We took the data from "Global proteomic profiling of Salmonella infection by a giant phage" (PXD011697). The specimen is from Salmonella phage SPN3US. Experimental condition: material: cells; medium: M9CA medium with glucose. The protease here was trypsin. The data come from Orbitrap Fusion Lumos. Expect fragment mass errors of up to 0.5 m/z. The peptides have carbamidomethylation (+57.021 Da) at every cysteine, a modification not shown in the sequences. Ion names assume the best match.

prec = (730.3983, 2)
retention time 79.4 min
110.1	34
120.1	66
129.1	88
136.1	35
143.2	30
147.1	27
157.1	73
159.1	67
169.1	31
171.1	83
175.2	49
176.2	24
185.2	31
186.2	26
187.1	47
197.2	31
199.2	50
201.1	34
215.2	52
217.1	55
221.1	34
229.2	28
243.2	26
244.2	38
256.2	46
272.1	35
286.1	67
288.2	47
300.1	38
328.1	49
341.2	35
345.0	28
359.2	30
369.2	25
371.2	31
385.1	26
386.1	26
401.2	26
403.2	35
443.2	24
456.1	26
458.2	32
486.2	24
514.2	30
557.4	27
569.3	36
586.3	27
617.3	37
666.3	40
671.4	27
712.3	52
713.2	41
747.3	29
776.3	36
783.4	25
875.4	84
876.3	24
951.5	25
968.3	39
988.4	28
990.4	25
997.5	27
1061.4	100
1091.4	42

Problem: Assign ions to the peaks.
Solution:
y10: 1061.4
a2: 129.1
y8: 875.4
b2: 157.1
b3: 286.1
F immonium: 120.1
y1: 175.2
y2: 288.2
y3-18: 341.2
y4: 458.2
y3: 359.2
y6: 671.4
y5: 557.4
b5: 456.1
y8 isotope: 876.3

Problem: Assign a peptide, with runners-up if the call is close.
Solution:
1. GVEIGEGFNVVALR [0.99]